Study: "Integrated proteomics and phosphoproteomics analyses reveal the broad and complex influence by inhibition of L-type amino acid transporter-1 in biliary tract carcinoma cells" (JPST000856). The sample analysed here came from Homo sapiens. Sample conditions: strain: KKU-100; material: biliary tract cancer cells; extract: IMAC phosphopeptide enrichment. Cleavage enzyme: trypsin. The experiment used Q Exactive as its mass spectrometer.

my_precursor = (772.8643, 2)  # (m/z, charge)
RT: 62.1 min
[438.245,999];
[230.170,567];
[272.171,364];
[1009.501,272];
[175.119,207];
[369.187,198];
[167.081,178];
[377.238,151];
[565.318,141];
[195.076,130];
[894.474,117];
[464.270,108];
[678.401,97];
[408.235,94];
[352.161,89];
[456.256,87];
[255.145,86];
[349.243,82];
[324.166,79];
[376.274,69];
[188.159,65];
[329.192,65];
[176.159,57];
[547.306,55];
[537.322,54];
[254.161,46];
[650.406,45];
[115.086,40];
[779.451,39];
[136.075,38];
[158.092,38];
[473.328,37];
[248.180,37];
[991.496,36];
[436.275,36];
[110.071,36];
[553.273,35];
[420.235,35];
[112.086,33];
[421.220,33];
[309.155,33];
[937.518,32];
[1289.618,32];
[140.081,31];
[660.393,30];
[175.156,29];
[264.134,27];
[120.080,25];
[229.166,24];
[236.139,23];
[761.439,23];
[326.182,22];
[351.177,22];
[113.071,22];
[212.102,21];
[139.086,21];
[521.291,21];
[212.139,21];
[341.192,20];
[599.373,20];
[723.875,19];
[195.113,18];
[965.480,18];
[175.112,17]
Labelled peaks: 438.245 y4-H3PO4, 230.170 intact tag, 272.171 y2, 1009.501 b7, 175.119 y1, 377.238 b1, 565.318 b3, 894.474 b6, 464.270 b2, 678.401 b4, 255.145 y2-NH3, 349.243 a1, 547.306 b3-H2O, 537.322 a3, 254.161 y2-H2O, 650.406 a4, 779.451 b5, 158.092 y1-NH3, 991.496 b7-H2O, 436.275 a2, 553.273 y5-H3PO4, 112.086 imm(R-NH3), 660.393 b4-H2O, 120.080 imm(F), 761.439 b5-H2O, 341.192 y3-H3PO4, 723.875 precursor-H3PO4²⁺
Candidate peptides:
  (tmt)-FSTLTDDPS(ph)PR (high, 99%)
Modifications: a TMT 6/10/11-plex tag on the N-terminus and phosphorylation on S9 | Molecular formula: C61[13C]4H103N15[15N]O25P | Bond coverage: 9 of 10 | Source protein: GTPase-activating protein and VPS9 domain-containing protein 1 (GAPVD1, Q14C86) | Position in protein: 1011-1021 | Taxon: Homo sapiens | Residues whose order the peaks leave open: P8-S9